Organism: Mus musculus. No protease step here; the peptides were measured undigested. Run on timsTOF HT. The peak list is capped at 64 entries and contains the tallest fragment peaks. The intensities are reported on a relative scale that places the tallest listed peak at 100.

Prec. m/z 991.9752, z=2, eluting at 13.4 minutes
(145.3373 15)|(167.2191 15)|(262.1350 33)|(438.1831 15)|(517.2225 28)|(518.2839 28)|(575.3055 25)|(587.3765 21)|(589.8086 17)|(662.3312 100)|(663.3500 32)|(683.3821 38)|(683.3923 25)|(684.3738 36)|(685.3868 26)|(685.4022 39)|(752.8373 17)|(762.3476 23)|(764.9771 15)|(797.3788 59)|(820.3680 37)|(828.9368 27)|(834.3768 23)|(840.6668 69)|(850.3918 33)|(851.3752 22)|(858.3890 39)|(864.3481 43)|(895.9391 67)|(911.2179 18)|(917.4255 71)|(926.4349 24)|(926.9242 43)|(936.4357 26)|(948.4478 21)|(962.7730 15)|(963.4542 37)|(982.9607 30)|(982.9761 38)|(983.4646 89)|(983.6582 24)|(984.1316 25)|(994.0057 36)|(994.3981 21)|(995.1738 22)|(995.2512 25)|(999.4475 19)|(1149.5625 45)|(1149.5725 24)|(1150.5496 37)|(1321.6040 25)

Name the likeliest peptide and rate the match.
GLLQRDHEAEGDSGKEEL
Confidence: 99%

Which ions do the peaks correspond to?
518.2839 is y4; 575.3055 is y5; 662.3312 is y6; 683.3821 is b6; 797.3788 is b15^2; 834.3768 is y8; 850.3918 is y15^2; 917.4255 is b17-H2O^2; 926.4349 is b17^2; 963.4542 is y17^2; 982.9761 is prec-H2O^2; 983.4646 is prec-NH3^2; 1149.5625 is b10; 1321.6040 is b12

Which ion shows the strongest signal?
Assignment for m/z 662.3312: y6, i.e. the last 6 residues (SGKEEL), charge 1+.

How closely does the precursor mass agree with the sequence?
The mass error is +0.9 ppm, as the calculated m/z is 991.9743.

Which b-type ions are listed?
b6, b10, b12, b15 and b17.